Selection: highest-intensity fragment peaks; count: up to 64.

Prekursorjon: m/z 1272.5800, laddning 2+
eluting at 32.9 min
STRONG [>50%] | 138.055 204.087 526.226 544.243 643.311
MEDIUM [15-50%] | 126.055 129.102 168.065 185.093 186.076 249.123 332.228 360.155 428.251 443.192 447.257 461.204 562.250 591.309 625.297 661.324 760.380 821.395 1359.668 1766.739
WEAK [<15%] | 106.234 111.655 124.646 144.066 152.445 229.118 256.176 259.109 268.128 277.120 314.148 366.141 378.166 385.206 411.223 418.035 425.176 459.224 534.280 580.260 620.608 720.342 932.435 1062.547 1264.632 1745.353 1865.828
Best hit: EFTTTVVSC[Carbamidomethyl]C[Carbamidomethyl]PAELQTEGSN[Deamidated]GKK
Conf.: very high
Alternative assignments: n/a
Modifications: carbamidomethylation on C9, carbamidomethylation on C10 and deamidation on N20
Monoisotopic mass: 2543.1520 Da
Explained intensity: 43%
Protein match: Alanyl-tRNA editing protein Aarsd1 (AARSD1, Q9BTE6)
Protein positions: 13-35
Taxon: Homo sapiens
Order not fixed by the main ion series: E1-F2, S8-C10, P11-E13, L14-Q15, G21-K23
Peaks accounted for:
y3: 332.228
y8: 821.395
b3-18: 360.155
y13: 1359.668
y6: 591.309
y16: 1766.739
y1-18: 129.102
b5-18: 562.250
a2: 249.123
y4: 447.257
b4-18: 461.204
b7-18: 760.380
b6-18: 661.324
b2-18: 259.109
y10: 1062.547
y17: 1865.828
internal PAEL: 411.223
y7: 720.342
y9-17: 932.435
b3: 378.166
b5: 580.260
b2: 277.120
y5: 534.280

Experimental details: Origin (species): Homo sapiens. Enzyme used for proteolysis: trypsin. Fragmentation: HCD.